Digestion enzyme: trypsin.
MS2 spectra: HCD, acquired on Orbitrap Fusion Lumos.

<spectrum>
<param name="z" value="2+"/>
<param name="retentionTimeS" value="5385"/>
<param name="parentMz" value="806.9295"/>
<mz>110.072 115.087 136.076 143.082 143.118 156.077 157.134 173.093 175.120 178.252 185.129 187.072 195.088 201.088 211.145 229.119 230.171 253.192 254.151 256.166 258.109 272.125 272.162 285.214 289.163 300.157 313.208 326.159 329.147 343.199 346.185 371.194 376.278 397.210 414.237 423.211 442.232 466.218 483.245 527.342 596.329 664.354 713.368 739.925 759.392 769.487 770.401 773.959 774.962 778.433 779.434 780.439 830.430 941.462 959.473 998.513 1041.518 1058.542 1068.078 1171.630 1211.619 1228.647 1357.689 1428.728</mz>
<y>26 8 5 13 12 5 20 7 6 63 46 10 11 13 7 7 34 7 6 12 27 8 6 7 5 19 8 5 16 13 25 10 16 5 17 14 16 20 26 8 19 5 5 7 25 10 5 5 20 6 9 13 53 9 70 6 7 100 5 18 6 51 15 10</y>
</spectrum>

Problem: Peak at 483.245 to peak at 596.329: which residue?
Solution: Gap: 113.084 | Match: leucine or isoleucine (L/I) | Residue mass: 113.084

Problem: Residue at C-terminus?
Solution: It is arginine (R).

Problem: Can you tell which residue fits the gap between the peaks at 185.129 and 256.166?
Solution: A residue mass of 71.037, that of alanine (A), matches the observed gap of 71.037.

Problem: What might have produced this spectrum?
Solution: IAAEGIVEAYIHGGGR (confident)

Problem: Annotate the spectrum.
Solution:
ion	m/z
y1	175.120
y3	289.163
y4	346.185
y5	483.245
y6	596.329
y7	759.392
y8	830.430
y9	959.473
y10	1058.542
y11	1171.630
y12	1228.647
y13	1357.689
y14	1428.728
b2	185.129
b3	256.166
b5	442.232
y5-NH3	466.218
y9-H2O	941.462
y10-NH3	1041.518
y12-NH3	1211.619
a2	157.134
a5	414.237
internal AA-CO	115.087
internal AA	143.082
internal AE-CO	173.093
internal EG	187.072
internal HG	195.088
internal AE	201.088
internal VE	229.119
internal AEG	258.109
internal AAE	272.125
internal EGI	300.157
internal AAEG	329.147
internal AEGI	371.194
immonium H	110.072
immonium Y	136.076